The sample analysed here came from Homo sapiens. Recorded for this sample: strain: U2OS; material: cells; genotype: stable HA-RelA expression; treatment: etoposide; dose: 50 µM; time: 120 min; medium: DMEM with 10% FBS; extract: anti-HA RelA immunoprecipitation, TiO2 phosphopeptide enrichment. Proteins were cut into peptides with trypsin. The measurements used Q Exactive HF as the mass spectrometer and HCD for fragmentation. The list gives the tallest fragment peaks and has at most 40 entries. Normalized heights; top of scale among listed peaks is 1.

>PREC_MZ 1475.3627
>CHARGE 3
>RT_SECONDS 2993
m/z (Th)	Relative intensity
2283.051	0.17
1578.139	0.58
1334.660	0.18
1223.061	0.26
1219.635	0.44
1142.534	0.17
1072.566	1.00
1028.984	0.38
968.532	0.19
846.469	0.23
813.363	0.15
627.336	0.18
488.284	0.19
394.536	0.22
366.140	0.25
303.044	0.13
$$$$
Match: VLEPSETLVVSSET(+79.97)PTEVYPEPSTSTTM(+15.99)DFPESSAIEALR as its M+2 isotope
Probability: 0.25
Close rivals: VLEPSETLVVS(+79.97)SETPTEVYPEPSTSTTM(+15.99)DFPESSAIEALR as its M+2 isotope (0.10); VLEPSETLVVSS(+79.97)ETPTEVYPEPSTSTTM(+15.99)DFPESSAIEALR as its M+2 isotope (0.10)
The peaks do not settle the modification site.
Fragment ions (best match):
488.284  y(4)
627.336  internal PSETLV
846.469  y(8)
968.532  b(9)
1072.566  y(10)
1219.635  y(11)
1223.061  y(22)^2
1334.660  y(12)